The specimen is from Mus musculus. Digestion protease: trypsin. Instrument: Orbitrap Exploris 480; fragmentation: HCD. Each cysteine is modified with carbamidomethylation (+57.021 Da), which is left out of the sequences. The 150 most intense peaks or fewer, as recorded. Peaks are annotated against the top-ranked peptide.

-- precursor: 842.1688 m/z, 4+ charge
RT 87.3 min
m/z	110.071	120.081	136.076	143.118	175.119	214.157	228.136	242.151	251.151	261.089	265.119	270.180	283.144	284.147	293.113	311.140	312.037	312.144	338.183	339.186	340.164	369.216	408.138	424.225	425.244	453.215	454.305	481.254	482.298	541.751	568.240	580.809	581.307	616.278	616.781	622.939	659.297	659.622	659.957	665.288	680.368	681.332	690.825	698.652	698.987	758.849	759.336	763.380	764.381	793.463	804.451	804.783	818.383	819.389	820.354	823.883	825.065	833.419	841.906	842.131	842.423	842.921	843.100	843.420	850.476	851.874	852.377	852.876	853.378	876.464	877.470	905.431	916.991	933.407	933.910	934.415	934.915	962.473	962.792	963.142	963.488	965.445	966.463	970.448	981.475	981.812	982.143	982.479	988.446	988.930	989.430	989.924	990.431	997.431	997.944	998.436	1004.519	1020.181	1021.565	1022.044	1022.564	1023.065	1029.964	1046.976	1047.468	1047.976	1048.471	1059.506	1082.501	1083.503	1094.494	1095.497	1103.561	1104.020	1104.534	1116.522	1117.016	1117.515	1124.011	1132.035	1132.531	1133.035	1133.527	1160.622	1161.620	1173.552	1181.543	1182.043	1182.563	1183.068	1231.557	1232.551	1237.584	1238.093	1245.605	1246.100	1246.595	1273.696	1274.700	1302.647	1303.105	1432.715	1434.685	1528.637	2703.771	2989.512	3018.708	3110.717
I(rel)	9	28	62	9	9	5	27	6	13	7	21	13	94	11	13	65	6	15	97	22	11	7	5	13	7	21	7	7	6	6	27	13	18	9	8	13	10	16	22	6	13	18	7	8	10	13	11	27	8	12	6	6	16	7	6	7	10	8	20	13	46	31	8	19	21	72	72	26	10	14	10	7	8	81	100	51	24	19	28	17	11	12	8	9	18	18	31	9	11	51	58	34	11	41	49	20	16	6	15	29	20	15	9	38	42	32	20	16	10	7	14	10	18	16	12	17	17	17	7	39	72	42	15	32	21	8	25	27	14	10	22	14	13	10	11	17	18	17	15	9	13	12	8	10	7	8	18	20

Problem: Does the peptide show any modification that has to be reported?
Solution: Yes: deamidation on N26.

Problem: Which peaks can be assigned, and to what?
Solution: 175.119 = y1 +R, 338.183 = y2 +Y, 453.215 = y3 +D, 568.240 = y4 +N(deam), 681.332 = y5 +L, 818.383 = y6 +H, 965.445 = y7 +F, 1094.494 = y8 +E, 1231.557 = y9 +H, 616.278 = y9 2+, 758.849 = y12 2+ +DAV, 851.874 = y14 2+ +GE, 933.407 = y15 2+ +Y, 997.431 = y16 2+ +Q, 665.288 = y16 3+, 1046.976 = y17 2+ +V, 1132.035 = y19 2+ +GI, 1181.543 = y20 2+ +V, 1245.605 = y21 2+ +Q, 962.473 = y25 3+, 981.475 = y26 3+ +G, 311.140 = b2 +FY, 424.225 = b3 +I, 481.254 = b4 +G, 763.380 = b7 +PGQ, 876.464 = b8 +I, 1004.519 = b9 +Q, 1160.622 = b11 +VG, 1273.696 = b12 +I, 988.446 = y16-H2O 2+, 988.930 = y16-NH3 2+, 1434.685 = y25-NH3 2+, 283.144 = a2, 214.157 = int(QI-CO), 228.136 = int(QV), 242.151 = int(QI), 251.151 = int(HL), 270.180 = int(VGI), 340.164 = int(GPGQ), 110.071 = H immonium, 120.081 = F immonium, 136.076 = Y immonium, 284.147 = a2 iso1, 312.144 = b2 iso1, 339.186 = y2 iso1, 616.781 = y9 2+ iso1, 764.381 = b7 iso1, 819.389 = y6 iso1, 852.377 = y14 2+ iso1, 852.876 = y14 2+ iso2, 853.378 = y14 2+ iso3, 877.470 = b8 iso1, 933.910 = y15 2+ iso1, 934.415 = y15 2+ iso2, 934.915 = y15 2+ iso3, 981.812 = y26 3+ iso1, 982.143 = y26 3+ iso2, 982.479 = y26 3+ iso3, 989.430 = y16-NH3 2+ iso1, 989.924 = y16-NH3 2+ iso2, 990.431 = y16-NH3 2+ iso3, 1047.468 = y17 2+ iso1, 1047.976 = y17 2+ iso2, 1048.471 = y17 2+ iso3, 1095.497 = y8 iso1, 1132.531 = y19 2+ iso1, 1133.035 = y19 2+ iso2, 1133.527 = y19 2+ iso3, 1161.620 = b11 iso1, 1182.043 = y20 2+ iso1, 1232.551 = y9 iso1, 1246.100 = y21 2+ iso1, 1246.595 = y21 2+ iso2, 1274.700 = b12 iso1

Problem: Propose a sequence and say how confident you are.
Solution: FYIGPGQIQVGIVQYGEDAVHEFHLN(deam)DYR
Assignment confidence: very likely, 90%

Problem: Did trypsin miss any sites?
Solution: None.